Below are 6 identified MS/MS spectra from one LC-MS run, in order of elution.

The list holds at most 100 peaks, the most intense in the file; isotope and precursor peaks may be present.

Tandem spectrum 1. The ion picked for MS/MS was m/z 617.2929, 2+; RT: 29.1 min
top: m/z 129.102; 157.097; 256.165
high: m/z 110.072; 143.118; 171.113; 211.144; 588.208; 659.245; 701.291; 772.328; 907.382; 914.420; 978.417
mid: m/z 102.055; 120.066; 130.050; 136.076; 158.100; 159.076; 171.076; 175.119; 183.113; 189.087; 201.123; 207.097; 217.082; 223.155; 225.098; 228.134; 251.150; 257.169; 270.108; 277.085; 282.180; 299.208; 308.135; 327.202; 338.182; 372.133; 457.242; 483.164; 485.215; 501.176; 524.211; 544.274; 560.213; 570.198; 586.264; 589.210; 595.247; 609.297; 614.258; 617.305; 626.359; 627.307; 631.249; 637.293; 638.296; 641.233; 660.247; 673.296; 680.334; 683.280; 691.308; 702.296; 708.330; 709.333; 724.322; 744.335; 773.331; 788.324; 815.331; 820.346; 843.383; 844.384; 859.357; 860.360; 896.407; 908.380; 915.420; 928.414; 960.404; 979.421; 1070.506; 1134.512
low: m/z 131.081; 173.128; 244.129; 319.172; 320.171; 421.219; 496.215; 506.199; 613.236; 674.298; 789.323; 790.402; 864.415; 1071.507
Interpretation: VGVASEM(+15.99)SHIST
Confidence: confident
Alternative assignments: -
What each peak is:
b2+: 157.097
b3+: 256.165
a2+: 129.102
y9+: 978.417
y8+: 907.382
imm H: 110.072
int(VA-CO): 143.118
y9-CH4SO+: 914.420
int(VA): 171.113
y4+: 457.242
y2-H2O+: 189.087
int(GVA): 228.134
int(HI): 251.150
int(SH): 225.098
int(SHI): 338.182
y9+ 13C: 979.421
y2+: 207.097
int(IS-H2O): 183.113
y1+: 120.066
int(HI-CO): 223.155
y8+ 13C: 908.380
a4+: 299.208
y6+: 691.308
y6-H2O+: 673.296
int(IS): 201.123
y8-CH4SO+: 843.383
y5+: 544.274
y1-H2O+: 102.055
y9-CH4SO+ 13C: 915.420
int(AS): 159.076
y11+: 1134.512
y7+: 820.346
b3+ 13C: 257.169
int(SE): 217.082
y9-H2O+: 960.404
y11-CH4SO+: 1070.506
b4+: 327.202
int(M(+15.99)SHI): 485.215
y6-CH4SO+: 627.307
y8-CH4SO+ 13C: 844.384
int(M(+15.99)SH): 372.133
b2+ 13C: 158.100
int(EM(+15.99)): 277.085
int(EM(+15.99)SH): 501.176
int(IS-CO): 173.128
int(AS-CO): 131.081
y11-CH4SO+ 13C: 1071.507
int(SHI-H2O): 320.171
y6-H2O+ 13C: 674.298

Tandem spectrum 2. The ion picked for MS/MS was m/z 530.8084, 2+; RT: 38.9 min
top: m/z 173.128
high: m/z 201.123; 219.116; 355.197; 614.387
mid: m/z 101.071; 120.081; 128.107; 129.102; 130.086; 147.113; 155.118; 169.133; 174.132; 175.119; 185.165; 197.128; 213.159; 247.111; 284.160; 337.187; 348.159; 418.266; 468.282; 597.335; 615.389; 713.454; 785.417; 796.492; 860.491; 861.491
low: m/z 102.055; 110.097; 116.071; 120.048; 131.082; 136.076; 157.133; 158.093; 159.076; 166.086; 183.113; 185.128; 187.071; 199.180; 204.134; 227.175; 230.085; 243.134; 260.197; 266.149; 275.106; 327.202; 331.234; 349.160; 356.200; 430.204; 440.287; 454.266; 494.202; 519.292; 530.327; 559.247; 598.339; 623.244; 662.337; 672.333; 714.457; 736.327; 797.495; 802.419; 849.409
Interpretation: TVM(+15.99)VPVSAIK
Confidence: confident
Alternative assignments: -
What each peak is:
a2+: 173.128
y6+: 614.387
int(VM(+15.99)-CO): 219.116
b2+: 201.123
int(PVSA): 355.197
y6+ 13C: 615.389
b3+: 348.159
y1-H2O+: 129.102
int(VM(+15.99)): 247.111
y1+: 147.113
y4+: 418.266
y8-CH4SO+: 796.492
y8+: 860.491
y7+: 713.454
int(VP-CO): 169.133
b3-CH4SO+: 284.160
int(VP): 197.128
int(PVSAI): 468.282
a2+ 13C: 174.132
y1-NH3+: 130.086
y8+ 13C: 861.491
y8-CH4SO+ 13C: 797.495
y2+: 260.197
b2-H2O+: 183.113
y3+: 331.234
y7+ 13C: 714.457
int(SA): 159.076
int(AI-CO): 157.133
int(AI): 185.128
int(PVSA) 13C: 356.200
b3+ 13C: 349.160
int(SA-CO): 131.082

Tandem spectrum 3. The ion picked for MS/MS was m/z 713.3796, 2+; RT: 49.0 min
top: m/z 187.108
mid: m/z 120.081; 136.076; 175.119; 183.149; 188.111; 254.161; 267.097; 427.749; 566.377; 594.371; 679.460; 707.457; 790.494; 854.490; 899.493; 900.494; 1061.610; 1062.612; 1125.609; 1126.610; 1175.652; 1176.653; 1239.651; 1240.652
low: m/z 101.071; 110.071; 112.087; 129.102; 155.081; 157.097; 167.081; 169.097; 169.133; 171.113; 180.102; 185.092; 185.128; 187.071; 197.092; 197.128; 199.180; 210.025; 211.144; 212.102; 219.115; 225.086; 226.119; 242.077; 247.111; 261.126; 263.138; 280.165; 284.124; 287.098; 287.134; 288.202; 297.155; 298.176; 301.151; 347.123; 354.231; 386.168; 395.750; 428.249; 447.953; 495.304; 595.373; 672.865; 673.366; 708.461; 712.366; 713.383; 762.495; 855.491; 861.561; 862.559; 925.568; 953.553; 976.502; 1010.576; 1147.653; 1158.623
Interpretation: RPGLAVIM(+15.99)VGDNPA
Confidence: confident
Alternative assignments: -
What each peak is:
y2+: 187.108
b11-CH4SO+: 1061.610
b7+: 707.457
b6+: 594.371
b8+: 854.490
b11+: 1125.609
b12+: 1239.651
b12-CH4SO+: 1175.652
b8++: 427.749
b11-CH4SO+ 13C: 1062.612
a7+: 679.460
b12-CH4SO+ 13C: 1176.653
y2+ 13C: 188.111
a6+: 566.377
b2+: 254.161
b8-CH4SO+: 790.494
b11+ 13C: 1126.610
b12+ 13C: 1240.652
b8+ 13C: 855.491
a9+: 925.568
b7+ 13C: 708.461
y3-NH3+: 284.124
b8++ 13C: 428.249
int(M(+15.99)V-CO): 219.115
int(VG-CO): 129.102
int(VG): 157.097
int(GDN): 287.098
b5+: 495.304
y3+: 301.151
b10+: 1010.576
int(IM(+15.99)): 261.126
b9+: 953.553
precursor++: 713.383
b6+ 13C: 595.373
int(M(+15.99)V): 247.111
int(NP): 212.102
imm R-NH3: 112.087
b7++: 354.231
int(PG): 155.081
int(GL): 171.113
int(VGDN): 386.168
int(LA): 185.128
y2-H2O+: 169.097

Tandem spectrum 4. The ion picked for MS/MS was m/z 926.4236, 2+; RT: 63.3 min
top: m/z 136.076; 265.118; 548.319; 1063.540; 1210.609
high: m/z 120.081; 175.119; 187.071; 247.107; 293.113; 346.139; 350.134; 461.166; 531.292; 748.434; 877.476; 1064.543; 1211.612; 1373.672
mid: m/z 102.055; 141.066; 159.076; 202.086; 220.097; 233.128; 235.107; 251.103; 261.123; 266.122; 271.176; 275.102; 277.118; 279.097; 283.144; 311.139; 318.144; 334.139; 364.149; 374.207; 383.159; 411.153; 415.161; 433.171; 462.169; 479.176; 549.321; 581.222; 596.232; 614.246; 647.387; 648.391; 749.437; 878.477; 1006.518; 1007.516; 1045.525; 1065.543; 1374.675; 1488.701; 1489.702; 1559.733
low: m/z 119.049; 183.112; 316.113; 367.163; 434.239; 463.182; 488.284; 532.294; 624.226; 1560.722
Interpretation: EYADYFGEETVPYLR
Confidence: confident
Alternative assignments: -
What each peak is:
y4+: 548.319
y9+: 1063.540
imm Y: 136.076
a2+: 265.118
y10+: 1210.609
y9+ 13C: 1064.543
y10+ 13C: 1211.612
y1+: 175.119
b4-H2O+: 461.166
y7+: 877.476
int(YAD): 350.134
b3-H2O+: 346.139
b2+: 293.113
y4-NH3+: 531.292
y6+: 748.434
imm F: 120.081
y11+: 1373.672
int(AD): 187.071
b2-H2O+: 275.102
y4+ 13C: 549.321
y11+ 13C: 1374.675
y8+: 1006.518
y12+: 1488.701
int(DY-CO): 251.103
int(PY): 261.123
b4+: 479.176
y5+: 647.387
y13+: 1559.733
y7+ 13C: 878.477
int(YF-CO): 283.144
y12+ 13C: 1489.702
int(PY-CO): 233.128
y6+ 13C: 749.437
int(DY): 279.097
a2+ 13C: 266.122
y2-NH3+: 271.176
int(YA): 235.107
a1+: 102.055
int(YF): 311.139
y9-H2O+: 1045.525
y9+ 13C2: 1065.543
y8+ 13C: 1007.516
int(FGE): 334.139
int(PYL): 374.207
b3+: 364.149
int(AD-CO): 159.076
y5+ 13C: 648.391
b4-H2O+ 13C: 462.169
int(GEE): 316.113
y4-NH3+ 13C: 532.294
int(FGEE): 463.182
b5-H2O+: 624.226
y3-NH3+: 434.239

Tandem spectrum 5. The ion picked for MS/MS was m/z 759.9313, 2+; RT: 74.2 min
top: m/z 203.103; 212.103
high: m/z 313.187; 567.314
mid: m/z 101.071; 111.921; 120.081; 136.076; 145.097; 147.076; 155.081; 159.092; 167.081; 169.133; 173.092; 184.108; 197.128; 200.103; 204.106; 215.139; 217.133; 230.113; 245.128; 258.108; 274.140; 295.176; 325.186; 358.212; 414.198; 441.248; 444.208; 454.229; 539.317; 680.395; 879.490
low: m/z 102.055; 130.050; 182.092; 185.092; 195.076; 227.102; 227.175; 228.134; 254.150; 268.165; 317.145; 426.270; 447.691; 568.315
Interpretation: QALLPVGAELLPNPS
Confidence: confident
Alternative assignments: -
What each peak is:
y2+: 203.103
b3+: 313.187
int(PVGAEL): 567.314
b2+: 200.103
int(PVGAE): 454.229
y4+: 414.198
a1+: 101.071
int(LPN): 325.186
b3-H2O+: 295.176
b9+: 879.490
y2+ 13C: 204.106
int(GAE): 258.108
int(PVGAEL) 13C: 568.315
int(PVG): 254.150
y3+: 317.145
b2-H2O+: 182.092
b4+: 426.270
imm E: 102.055
y2-H2O+: 185.092
int(VGA): 228.134

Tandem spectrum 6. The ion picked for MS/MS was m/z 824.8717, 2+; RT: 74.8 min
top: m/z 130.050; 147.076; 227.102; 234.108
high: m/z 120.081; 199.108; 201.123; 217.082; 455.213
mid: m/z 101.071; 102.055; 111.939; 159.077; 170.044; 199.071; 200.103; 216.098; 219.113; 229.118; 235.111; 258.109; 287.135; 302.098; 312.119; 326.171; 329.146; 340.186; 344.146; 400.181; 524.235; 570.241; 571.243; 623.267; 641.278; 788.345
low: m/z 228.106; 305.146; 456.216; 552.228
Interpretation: DLPELDDAFAQEASQ
Confidence: fairly confident
Alternative assignments: -
What each peak is:
y1+: 147.076
y2+: 234.108
y1-NH3+: 130.050
int(PE): 227.102
b4+: 455.213
imm F: 120.081
y2-NH3+: 217.082
a2+: 201.123
int(PE-CO): 199.108
int(AQE): 329.146
int(LPE): 340.186
int(AQ): 200.103
int(PELDD): 570.241
int(QE): 258.109
imm Q: 101.071
int(PELDDA): 641.278
y2-H2O+: 216.098
b2+: 229.118
b3+: 326.171
imm E: 102.055
int(PELDD) 13C: 571.243
int(DDA): 302.098
y2+ 13C: 235.111
int(AQEA): 400.181
y3-H2O+: 287.135
int(LDD): 344.146
int(AS): 159.077
int(AF): 219.113
y3+: 305.146
b4+ 13C: 456.216
int(PE) 13C: 228.106

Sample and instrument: Derived from Synechococcus elongatus PCC 7942 = FACHB-805. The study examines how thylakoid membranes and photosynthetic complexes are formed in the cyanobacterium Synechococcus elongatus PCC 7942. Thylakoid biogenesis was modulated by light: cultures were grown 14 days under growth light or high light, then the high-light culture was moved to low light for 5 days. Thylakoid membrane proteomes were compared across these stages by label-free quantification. Sample conditions: strain: PCC 7942; material: isolated thylakoid membranes; genotype: wild type; medium: BG11; treatment: growth light (40 µmol photons m-2 s-1); time: 14 days. Proteins were cut into peptides with trypsin. These spectra were measured on Q Exactive.